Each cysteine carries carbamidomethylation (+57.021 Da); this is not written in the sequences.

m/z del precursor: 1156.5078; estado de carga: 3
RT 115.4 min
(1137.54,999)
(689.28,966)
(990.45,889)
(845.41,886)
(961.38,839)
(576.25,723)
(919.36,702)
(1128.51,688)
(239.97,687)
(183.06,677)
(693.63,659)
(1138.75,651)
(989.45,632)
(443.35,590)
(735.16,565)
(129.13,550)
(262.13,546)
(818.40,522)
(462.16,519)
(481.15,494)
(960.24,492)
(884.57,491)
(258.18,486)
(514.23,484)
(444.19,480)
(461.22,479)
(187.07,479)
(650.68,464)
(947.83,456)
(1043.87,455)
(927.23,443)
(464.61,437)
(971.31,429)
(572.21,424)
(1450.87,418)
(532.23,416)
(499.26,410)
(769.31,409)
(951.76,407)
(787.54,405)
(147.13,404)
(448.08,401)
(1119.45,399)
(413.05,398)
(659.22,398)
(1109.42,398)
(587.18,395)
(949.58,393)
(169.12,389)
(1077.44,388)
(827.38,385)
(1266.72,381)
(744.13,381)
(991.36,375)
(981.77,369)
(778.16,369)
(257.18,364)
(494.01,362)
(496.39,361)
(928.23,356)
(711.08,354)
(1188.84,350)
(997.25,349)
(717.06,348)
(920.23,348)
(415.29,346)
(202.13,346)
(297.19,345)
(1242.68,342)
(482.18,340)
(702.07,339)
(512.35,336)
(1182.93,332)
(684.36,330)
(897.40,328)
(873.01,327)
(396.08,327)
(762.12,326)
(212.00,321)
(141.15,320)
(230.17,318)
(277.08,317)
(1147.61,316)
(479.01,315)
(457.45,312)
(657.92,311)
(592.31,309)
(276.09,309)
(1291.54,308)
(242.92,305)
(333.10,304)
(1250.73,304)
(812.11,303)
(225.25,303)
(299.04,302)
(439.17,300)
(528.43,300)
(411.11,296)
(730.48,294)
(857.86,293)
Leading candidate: KEVSNSTVDADNGAS(ph)DFEAGQQFATELDQGEK
Conf.: 60%
Lower-ranked matches: KEVS(ph)NSTVDADNGASDFEAGQQFATELDQGEK [25%]; KEVSNS(ph)TVDADNGASDFEAGQQFATELDQGEK [10%]; KEVSNST(ph)VDADNGASDFEAGQQFATELDQGEK [5%]
The doubt is over which residue is modified.
Peaks accounted for for the leading candidate: 147.13: y1; 276.09: y2; 333.10: y3; 461.22: y4; 576.25: y5; 689.28: y6; 818.40: y7; 919.36: y8; 990.45: y9; 1137.54: y10; 258.18: b2; 845.41: b8; 230.17: a2; 920.23: y8 iso1; 991.36: y9 iso1

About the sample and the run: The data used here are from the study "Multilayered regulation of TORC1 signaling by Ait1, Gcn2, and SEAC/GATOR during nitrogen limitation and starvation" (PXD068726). Organism: Saccharomyces cerevisiae. enzyme=trypsin. The experiment used Orbitrap Fusion Lumos as its mass spectrometer. Low-resolution MS/MS; allow 0.5 m/z on fragment masses.